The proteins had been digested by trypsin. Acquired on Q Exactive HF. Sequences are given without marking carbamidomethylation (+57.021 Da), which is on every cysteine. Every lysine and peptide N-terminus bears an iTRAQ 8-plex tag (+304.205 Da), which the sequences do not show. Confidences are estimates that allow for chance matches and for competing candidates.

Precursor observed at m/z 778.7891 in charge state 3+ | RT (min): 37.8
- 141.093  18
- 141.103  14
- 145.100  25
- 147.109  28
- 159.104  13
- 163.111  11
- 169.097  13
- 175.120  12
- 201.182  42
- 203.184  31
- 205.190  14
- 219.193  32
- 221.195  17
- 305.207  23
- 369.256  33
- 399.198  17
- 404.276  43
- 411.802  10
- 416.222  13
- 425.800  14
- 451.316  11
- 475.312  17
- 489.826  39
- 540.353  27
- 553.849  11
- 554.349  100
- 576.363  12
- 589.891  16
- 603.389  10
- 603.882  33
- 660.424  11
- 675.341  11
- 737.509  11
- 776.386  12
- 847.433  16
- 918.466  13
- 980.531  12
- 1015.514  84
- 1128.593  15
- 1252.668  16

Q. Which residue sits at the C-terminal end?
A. Residue: arginine (R).

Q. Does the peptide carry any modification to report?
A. No, none.

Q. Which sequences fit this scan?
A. KIQEVLPAATTASPGSR
Assignment confidence: firm

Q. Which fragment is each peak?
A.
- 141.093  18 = none
- 141.103  14 = int(PA-CO)
- 145.100  25 = none
- 147.109  28 = none
- 159.104  13 = none
- 163.111  11 = none
- 169.097  13 = int(PA)
- 175.120  12 = y1
- 201.182  42 = none
- 203.184  31 = none
- 205.190  14 = none
- 219.193  32 = none
- 221.195  17 = none
- 305.207  23 = none
- 369.256  33 = b1++
- 399.198  17 = y4-NH3
- 404.276  43 = none
- 411.802  10 = none
- 416.222  13 = y4
- 425.800  14 = b2++
- 451.316  11 = none
- 475.312  17 = none
- 489.826  39 = b3++
- 540.353  27 = none
- 553.849  11 = none
- 554.349  100 = b4++
- 576.363  12 = none
- 589.891  16 = none
- 603.389  10 = none
- 603.882  33 = b5++
- 660.424  11 = b6++
- 675.341  11 = y7
- 737.509  11 = b1
- 776.386  12 = y8
- 847.433  16 = y9
- 918.466  13 = y10
- 980.531  12 = none
- 1015.514  84 = y11
- 1128.593  15 = y12
- 1252.668  16 = none

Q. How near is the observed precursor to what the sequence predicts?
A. Using the theoretical m/z of 778.7915, one obtains an error of -3.1 ppm.

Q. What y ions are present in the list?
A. y1, y4, y7, y8, y9, y10, y11 and y12.

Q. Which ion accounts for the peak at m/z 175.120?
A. The m/z 175.120 peak is y1, meaning the last residue (R), charge 1+.